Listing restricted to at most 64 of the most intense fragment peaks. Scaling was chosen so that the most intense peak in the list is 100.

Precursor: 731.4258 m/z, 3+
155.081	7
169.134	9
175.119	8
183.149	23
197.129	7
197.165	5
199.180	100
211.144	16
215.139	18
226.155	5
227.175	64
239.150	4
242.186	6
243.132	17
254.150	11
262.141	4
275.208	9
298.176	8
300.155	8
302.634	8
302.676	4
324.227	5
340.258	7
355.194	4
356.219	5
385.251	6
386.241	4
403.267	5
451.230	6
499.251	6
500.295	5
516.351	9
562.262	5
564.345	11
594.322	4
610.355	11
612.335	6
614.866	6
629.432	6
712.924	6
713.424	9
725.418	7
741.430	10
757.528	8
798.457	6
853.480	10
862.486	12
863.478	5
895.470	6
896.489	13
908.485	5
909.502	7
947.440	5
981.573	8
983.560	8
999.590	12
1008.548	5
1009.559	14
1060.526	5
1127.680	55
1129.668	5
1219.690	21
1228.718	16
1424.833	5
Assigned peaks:
y2 +KK	275.21
y3 +Q	403.27
y4 +L	516.35
y5 +I	629.43
y6 +K	757.53
y10	1127.68
y10 2+	564.35
y11 +T	1228.72
y11 2+	614.87
y13 +PV	1424.83
y13 2+	712.92
y14 2+ +G	741.43
y15 2+ +N	798.46
y17 2+ +GA	862.49
y19 2+ +LE	983.56
b2 +LI	227.18
b3 +L	340.26
y3-NH3	386.24
y17-H2O 2+	853.48
a2	199.18
precursor-H2O 3+	725.42
int GP	155.08
int PV-CO	169.13
int PV	197.13
int LE-CO	215.14
int KI	242.19
int LE	243.13
int GPV	254.15
int PVT	298.18
int LEG	300.16
int GPVT	355.19
int ILE	356.22
int PSADK	499.25
int PSADKI	612.34
y13 2+ iso1	713.42
Possible peptides:
#1 LILEGANGPVTPSADKILQKK (0.99)
Modifications: none | Chemical formula: C98H170N26O30 | Monoisotopic mass: 2191.2576 Da | Precursor mass error: -0.9 ppm | Intensity explained: 68% | Neutral mass: 2191.256 Da

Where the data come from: Species sampled: Echinococcus multilocularis. Conditions of this sample: material: metacestode vesicle tissue; method: nanoLC C18, Q Exactive, data-dependent label-free. Proteins were subjected to digestion with trypsin. How were the ions fragmented? By HCD.